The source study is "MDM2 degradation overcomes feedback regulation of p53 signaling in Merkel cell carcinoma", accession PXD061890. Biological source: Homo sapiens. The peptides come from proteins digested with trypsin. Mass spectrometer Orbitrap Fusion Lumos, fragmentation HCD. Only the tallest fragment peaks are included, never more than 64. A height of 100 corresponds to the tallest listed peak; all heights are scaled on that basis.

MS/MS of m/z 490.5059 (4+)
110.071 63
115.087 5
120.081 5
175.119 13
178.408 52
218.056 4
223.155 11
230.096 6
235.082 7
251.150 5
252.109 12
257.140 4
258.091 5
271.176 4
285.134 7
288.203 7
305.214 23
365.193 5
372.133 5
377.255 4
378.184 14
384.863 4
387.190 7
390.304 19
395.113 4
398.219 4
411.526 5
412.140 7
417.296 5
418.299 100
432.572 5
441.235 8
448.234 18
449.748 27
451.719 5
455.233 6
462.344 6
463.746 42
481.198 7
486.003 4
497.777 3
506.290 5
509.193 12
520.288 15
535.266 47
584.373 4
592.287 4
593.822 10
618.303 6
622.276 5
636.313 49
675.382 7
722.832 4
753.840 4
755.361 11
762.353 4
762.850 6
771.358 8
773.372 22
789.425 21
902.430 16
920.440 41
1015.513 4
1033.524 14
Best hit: [+304.2071]-LPC[+57.0215]NHIFHTSC[+57.0215]LR
Assignment confidence: 0.99
Elemental formula: C79[13C]7H136N24[15N]2O22S2
Backbone bonds with an ion: 12 of 12
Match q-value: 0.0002
Observed mass: 1957.994 Da
Order taken from the database: none
Matched peaks: 175.119 y1 | 288.203 y2 | 448.234 y3 | 535.266 y4 | 636.313 y5 | 773.372 y6 | 387.190 y6^2 | 920.440 y7 | 1033.524 y8 | 722.832 y11^2 | 771.358 y12^2 | 418.299 b1 | 675.382 b3 | 789.425 b4 | 463.746 b5^2 | 520.288 b6^2 | 593.822 b7^2 | 271.176 y2-NH3 | 618.303 y5-H2O | 755.361 y6-H2O | 378.184 y6-H2O^2 | 902.430 y7-H2O | 451.719 y7-H2O^2 | 1015.513 y8-H2O | 762.353 y12-H2O^2 | 762.850 y12-NH3^2 | 455.233 b5-NH3^2 | 390.304 a1 | 486.003 precursor-H2O^4 | 223.155 int HI-CO | 230.096 int PC[+57.0215]-CO | 251.150 int HI | 252.109 int NH | 257.140 int FH-CO | 258.091 int PC[+57.0215] | 285.134 int FH | 365.193 int NHI | 372.133 int PC[+57.0215]N | 398.219 int HIF | 412.140 int C[+57.0215]NH | 509.193 int PC[+57.0215]NH | 622.276 int PC[+57.0215]NHI | 110.071 H immonium | 120.081 F immonium | 305.214 intact tag